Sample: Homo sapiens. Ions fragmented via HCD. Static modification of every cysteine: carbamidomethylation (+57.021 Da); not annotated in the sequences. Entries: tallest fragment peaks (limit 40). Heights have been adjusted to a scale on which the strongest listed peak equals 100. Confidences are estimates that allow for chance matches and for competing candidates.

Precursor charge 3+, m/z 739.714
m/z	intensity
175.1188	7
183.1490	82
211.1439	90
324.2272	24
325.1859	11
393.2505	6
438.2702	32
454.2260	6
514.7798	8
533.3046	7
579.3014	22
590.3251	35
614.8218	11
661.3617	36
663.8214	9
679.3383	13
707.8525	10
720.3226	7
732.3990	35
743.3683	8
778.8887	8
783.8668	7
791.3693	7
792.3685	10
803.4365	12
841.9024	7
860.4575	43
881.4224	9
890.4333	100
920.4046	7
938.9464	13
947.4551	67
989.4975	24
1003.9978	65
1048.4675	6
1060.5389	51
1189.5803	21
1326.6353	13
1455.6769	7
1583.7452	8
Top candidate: PLLNPVQEHEAEGAAAGGTSIR, probability 99%
Chemical formula: C94H153N29O33
Calculated mass: 2216.1186 Da
Bonds covered: 17 of 21
From protein: Proline-rich protein 5 (PRR5, P85299)
Position in protein: 258-279
Protein's organism: Homo sapiens
Observed mass: 2216.120 Da
Order taken from the database: P1-L2, G18-I21
Annotation:
y1 175.1188
a2 183.1490
b2 211.1439
b3 324.2272
LNP internal 325.1859
b4 438.2702
PVQE internal 454.2260
b9^2+ 514.7798
y5 533.3046
b10^2+ 579.3014
y6 590.3251
b11^2+ 614.8218
y7 661.3617
y14^2+ 663.8214
b12^2+ 679.3383
b13^2+ 707.8525
y8 732.3990
b14^2+ 743.3683
b15^2+ 778.8887
y16-NH3^2+ 783.8668
y16^2+ 792.3685
y9 803.4365
y17^2+ 841.9024
y10 860.4575
y18-H2O^2+ 881.4224
y18^2+ 890.4333
y19-NH3^2+ 938.9464
y19^2+ 947.4551
y11 989.4975
y20^2+ 1003.9978
y12 1060.5389
y13 1189.5803
y14 1326.6353
y15 1455.6769
y16 1583.7452